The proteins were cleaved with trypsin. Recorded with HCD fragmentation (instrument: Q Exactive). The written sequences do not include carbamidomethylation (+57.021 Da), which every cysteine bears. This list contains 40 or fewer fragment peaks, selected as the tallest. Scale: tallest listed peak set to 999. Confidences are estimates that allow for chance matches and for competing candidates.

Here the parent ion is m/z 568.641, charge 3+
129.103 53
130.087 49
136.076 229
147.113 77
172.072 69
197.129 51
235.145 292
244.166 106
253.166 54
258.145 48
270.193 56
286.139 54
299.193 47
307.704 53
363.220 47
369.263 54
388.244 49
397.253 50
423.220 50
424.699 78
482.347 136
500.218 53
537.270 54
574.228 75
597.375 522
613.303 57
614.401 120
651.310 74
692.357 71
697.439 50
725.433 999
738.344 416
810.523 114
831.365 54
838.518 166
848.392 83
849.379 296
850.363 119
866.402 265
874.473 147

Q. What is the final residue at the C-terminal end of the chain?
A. Lysine, symbol K.

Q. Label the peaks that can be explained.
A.
147.113  y(1) +K
537.270  y(4) +NFE
651.310  y(5) +N
738.344  y(6) +S
866.402  y(7) +Q
270.193  b(2) +LR
369.263  b(3) +V
482.347  b(4) +I
597.375  b(5) +D
299.193  b(5)^2
725.433  b(6) +Q
363.220  b(6)^2
838.518  b(7) +I
129.103  y(1)-H2O
130.087  y(1)-NH3
258.145  y(2)-H2O
848.392  y(7)-H2O
849.379  y(7)-NH3
424.699  y(7)-H2O^2
253.166  b(2)-NH3
697.439  a(6)
810.523  a(7)

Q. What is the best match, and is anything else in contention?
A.
1) LRVIDQIQSNNFEK (0.99)

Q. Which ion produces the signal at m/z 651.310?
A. The identity of the m/z 651.310 peak is y(5): the last 5 residues (NNFEK), charge 1+.